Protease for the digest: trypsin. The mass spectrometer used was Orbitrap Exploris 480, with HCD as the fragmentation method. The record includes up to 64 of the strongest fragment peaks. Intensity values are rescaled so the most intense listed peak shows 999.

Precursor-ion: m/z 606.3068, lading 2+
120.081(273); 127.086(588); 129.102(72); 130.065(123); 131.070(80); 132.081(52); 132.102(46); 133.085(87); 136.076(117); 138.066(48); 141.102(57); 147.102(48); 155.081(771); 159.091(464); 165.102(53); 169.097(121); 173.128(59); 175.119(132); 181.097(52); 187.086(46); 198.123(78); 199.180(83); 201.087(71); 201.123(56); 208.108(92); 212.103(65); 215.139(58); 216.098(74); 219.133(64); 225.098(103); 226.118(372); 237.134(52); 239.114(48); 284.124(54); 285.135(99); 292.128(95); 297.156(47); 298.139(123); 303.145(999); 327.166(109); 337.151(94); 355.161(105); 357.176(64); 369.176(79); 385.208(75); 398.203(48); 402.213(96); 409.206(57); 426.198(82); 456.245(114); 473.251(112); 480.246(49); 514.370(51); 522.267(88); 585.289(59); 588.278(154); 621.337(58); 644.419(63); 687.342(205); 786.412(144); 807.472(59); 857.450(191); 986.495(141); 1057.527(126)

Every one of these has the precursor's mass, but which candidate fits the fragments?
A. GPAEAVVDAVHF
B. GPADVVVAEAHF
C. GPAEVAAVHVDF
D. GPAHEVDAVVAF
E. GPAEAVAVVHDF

A - GPAEAVVDAVHF. The b and y ions that match come to 13 for A, 5 for B, 7 for C, 4 for D and 9 for E.

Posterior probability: 0.99
Assigned peaks:
- 120.081: F immonium
- 127.086: a2
- 141.102: internal PA-CO
- 155.081: b2
- 169.097: internal PA
- 198.123: a3
- 201.087: internal AE
- 208.108: b3-H2O
- 226.118: b3
- 237.134: internal VH
- 285.135: y2-H2O
- 298.139: internal PAE
- 303.145: y2
- 327.166: a4
- 337.151: b4-H2O
- 355.161: b4
- 369.176: internal PAEA
- 385.208: internal AVVD
- 398.203: a5
- 402.213: y3
- 426.198: b5
- 473.251: y4
- 588.278: y5
- 687.342: y6
- 786.412: y7
- 857.450: y8
- 986.495: y9
- 1057.527: y10